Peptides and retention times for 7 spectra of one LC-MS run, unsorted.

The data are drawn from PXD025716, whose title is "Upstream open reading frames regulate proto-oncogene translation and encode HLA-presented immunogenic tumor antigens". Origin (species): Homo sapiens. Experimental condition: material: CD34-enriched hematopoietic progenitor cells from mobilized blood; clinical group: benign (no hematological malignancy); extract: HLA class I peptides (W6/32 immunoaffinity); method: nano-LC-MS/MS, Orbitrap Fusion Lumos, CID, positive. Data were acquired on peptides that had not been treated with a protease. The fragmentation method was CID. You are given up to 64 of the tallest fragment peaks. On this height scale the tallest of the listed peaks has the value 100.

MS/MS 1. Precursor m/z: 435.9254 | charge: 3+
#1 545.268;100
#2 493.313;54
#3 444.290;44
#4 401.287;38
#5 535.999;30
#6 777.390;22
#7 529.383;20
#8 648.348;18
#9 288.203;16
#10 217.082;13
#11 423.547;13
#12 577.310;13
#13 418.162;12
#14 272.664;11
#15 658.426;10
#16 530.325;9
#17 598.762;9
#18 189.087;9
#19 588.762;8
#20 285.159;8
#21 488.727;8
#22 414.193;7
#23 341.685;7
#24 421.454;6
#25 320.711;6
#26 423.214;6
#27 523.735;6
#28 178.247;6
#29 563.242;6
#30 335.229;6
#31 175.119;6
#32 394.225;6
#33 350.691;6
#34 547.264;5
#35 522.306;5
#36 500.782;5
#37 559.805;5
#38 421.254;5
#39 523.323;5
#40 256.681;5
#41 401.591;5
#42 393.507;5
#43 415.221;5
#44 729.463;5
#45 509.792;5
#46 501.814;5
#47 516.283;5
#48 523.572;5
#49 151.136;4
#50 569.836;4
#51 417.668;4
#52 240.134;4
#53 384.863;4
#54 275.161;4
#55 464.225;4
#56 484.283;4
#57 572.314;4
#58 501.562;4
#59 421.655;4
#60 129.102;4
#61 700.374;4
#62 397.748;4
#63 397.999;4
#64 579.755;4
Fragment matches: y(1) (175.119), y(2) (288.203), y(3) (401.287), y(4) (529.383), y(5) (658.426), y(6) (729.463), b(4) (464.225), b(5) (577.310), b(6) (648.348), b(7) (777.390), b(9)++ (509.792), y(4)-NH3++ (256.681), y(5)-H2O++ (320.711), b(9)-H2O++ (500.782)
Ranked matches: {"GRYSLAEKILR": 0.99}
tR = 36.2 min

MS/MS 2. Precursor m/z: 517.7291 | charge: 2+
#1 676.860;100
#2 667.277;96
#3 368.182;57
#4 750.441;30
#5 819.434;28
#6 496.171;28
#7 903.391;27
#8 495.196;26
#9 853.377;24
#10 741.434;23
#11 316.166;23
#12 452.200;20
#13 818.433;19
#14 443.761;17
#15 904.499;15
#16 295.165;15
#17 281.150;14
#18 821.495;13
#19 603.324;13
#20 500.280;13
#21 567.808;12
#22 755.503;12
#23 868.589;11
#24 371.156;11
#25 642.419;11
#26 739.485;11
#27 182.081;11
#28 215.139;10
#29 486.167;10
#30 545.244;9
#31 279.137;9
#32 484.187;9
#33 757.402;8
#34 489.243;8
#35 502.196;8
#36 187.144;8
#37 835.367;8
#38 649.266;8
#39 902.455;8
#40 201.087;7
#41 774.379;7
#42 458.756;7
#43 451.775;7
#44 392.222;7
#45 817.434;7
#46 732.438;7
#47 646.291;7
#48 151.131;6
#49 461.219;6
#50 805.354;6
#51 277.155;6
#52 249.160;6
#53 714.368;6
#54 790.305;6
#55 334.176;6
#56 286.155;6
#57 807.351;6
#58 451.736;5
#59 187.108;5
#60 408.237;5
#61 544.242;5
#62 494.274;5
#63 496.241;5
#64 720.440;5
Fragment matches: y(1) (182.081), y(2) (281.150), y(3) (368.182), y(5) (646.291), b(6) (667.277), b(8) (853.377), b(4)-H2O (371.156), b(5)-H2O (502.196), b(6)-H2O (649.266), b(8)-H2O (835.367), internal-FSV-H2O (316.166), internal-FSV (334.176)
Ranked matches: {"SETAMFSVY": 0.98}
tR = 66.2 min

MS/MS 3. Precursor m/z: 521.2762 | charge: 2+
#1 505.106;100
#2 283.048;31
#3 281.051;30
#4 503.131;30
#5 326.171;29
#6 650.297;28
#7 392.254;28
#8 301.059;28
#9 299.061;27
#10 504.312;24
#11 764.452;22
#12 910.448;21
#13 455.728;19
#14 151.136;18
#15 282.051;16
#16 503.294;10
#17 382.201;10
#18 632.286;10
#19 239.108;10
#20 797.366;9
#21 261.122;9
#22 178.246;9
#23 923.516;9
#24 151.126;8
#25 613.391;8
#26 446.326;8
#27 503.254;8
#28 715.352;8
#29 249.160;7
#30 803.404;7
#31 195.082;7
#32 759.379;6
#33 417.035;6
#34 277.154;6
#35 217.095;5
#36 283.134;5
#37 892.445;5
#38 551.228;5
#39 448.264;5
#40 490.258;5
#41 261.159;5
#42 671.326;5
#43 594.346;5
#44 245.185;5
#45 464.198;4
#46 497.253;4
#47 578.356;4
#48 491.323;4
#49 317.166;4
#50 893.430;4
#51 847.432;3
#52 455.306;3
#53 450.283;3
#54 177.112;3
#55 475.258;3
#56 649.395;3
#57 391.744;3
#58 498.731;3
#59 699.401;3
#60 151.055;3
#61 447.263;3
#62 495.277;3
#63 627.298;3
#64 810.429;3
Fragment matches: y(2) (245.185), y(3) (392.254), y(4) (491.323), y(5) (578.356), y(6) (649.395), b(4) (464.198), b(5) (551.228), b(6) (650.297), b(7) (797.366), b(8) (910.448), b(6)-H2O (632.286), b(8)-H2O (892.445), b(8)-NH3 (893.430)
Ranked matches: {"NMFASVFLL": 0.99}
tR = 104.1 min

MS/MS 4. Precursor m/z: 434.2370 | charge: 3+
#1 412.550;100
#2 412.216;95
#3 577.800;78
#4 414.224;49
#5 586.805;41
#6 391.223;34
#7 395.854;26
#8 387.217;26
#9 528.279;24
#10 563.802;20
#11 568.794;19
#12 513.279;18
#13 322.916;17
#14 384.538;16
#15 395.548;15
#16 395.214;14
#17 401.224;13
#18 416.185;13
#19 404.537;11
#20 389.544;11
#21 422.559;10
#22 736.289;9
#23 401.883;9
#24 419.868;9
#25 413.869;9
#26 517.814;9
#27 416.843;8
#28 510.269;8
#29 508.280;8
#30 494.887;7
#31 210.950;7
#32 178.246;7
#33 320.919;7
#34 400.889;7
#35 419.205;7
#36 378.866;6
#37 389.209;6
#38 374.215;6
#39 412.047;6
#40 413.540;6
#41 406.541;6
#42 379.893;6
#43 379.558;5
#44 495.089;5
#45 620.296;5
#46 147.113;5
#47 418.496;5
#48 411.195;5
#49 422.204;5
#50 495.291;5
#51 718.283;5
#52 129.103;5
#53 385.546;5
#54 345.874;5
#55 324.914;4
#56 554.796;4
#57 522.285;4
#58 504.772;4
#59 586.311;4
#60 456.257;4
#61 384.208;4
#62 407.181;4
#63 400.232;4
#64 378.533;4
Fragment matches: y(1) (147.113), y(6)++ (387.217), y(8)++ (508.280), y(9)+++ (391.223), b(4) (528.279), b(7)++ (456.257), b(8)++ (513.279), b(9)++ (577.800), y(1)-H2O (129.103), b(4)-H2O (510.269), b(9)-H2O++ (568.794)
Ranked matches: {"ERIEINRNEK": 0.99}
tR = 15.2 min

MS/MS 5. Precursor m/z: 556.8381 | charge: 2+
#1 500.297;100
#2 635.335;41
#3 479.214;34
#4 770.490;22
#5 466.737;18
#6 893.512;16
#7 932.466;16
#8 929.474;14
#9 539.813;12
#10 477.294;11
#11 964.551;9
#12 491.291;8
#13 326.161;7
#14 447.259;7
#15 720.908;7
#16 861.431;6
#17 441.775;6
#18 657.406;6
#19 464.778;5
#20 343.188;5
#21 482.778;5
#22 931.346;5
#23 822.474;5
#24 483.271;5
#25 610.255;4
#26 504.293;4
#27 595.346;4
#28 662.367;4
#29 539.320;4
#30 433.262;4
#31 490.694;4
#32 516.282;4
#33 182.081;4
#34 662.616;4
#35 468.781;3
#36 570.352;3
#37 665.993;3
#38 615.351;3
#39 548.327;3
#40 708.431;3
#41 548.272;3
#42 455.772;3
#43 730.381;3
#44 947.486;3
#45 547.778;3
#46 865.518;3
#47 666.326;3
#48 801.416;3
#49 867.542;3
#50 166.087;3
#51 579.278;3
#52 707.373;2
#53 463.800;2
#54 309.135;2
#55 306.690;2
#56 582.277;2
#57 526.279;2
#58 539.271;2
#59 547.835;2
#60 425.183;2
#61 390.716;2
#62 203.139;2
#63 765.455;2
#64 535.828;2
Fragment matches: y(2) (203.139), y(7) (657.406), y(8) (770.490), y(9)++ (463.800), b(2) (343.188), b(8)++ (455.772), b(9)++ (491.291), b(2)-NH3 (326.161), b(4)-NH3 (595.346), b(5)-NH3 (708.431), b(6)-NH3 (765.455), b(7)-NH3 (822.474), b(8)-NH3 (893.512), b(8)-NH3++ (447.259), b(9)-NH3 (964.551), b(9)-NH3++ (482.778), precursor-H2O++ (547.835), precursor-NH3++ (548.327)
Ranked matches: {"WRLRLGGAAL": 0.99}
Another precursor seems to contribute: SRFLMPEAY (2+, m/z 557.27): y(1) (182.081), y(4) (479.214), b(4) (504.293), y(5) (610.255), b(5) (635.335), b(7) (861.431), b(8) (932.466)
tR = 54.2 min

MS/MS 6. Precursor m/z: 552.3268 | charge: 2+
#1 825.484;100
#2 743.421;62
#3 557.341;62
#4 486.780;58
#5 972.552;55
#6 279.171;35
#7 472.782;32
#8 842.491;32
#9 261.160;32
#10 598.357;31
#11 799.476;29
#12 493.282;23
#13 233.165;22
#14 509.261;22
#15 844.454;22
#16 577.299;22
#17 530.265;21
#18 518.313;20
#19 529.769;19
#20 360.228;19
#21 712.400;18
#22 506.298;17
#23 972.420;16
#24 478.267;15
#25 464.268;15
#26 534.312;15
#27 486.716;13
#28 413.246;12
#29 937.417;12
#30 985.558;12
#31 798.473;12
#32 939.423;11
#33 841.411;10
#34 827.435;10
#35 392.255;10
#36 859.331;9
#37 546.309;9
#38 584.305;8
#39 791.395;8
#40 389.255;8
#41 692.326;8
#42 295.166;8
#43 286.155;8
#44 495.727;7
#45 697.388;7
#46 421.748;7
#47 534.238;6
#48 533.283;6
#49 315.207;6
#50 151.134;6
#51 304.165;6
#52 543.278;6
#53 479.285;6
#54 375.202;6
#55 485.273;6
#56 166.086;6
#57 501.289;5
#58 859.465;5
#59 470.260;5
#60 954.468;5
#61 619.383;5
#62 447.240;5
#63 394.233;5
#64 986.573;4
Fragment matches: y(2) (279.171), y(3) (392.255), y(4) (506.298), y(5) (619.383), b(4) (485.273), b(5) (598.357), b(6) (712.400), b(7) (825.484), b(7)++ (413.246), b(8) (972.552), b(8)++ (486.780), y(2)-H2O (261.160), y(7)-H2O (844.454), b(8)-NH3++ (478.267), internal-NLF (375.202), internal-LDQI (470.260)
Ranked matches: {"KLDQINLFL": 0.95}
tR = 73.9 min

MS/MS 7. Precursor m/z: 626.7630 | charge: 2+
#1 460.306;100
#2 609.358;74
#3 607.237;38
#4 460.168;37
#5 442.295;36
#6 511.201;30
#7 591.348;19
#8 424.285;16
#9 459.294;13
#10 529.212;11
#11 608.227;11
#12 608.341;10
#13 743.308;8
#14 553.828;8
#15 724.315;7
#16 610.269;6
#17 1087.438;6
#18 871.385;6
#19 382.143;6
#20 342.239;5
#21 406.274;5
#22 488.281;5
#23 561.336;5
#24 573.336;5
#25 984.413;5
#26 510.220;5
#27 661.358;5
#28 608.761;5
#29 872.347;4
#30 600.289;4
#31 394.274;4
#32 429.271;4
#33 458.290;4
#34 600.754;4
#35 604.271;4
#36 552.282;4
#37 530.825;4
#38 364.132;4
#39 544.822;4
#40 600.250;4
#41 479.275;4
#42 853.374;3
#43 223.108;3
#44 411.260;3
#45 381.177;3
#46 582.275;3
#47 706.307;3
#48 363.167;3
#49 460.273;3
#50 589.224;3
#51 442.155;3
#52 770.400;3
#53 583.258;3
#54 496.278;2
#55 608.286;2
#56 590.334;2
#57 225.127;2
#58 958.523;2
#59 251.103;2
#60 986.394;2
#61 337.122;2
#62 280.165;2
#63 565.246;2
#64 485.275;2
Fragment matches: y(3) (381.177), y(4) (510.220), y(6) (724.315), y(7) (871.385), b(2) (251.103), b(3) (382.143), b(4) (529.212), b(6) (743.308), b(7) (872.347), b(8) (986.394), b(9) (1087.438), y(3)-H2O (363.167), y(5)-H2O (607.237), y(5)-NH3 (608.227), y(6)-H2O (706.307), y(7)-H2O (853.374), y(8)-H2O (984.413), b(3)-H2O (364.132), b(4)-H2O (511.201), b(5)-H2O (610.269), a(2) (223.108), internal-DENT (460.168)
Ranked matches: {"SYMFVDENTF": 0.99}
tR = 77.2 min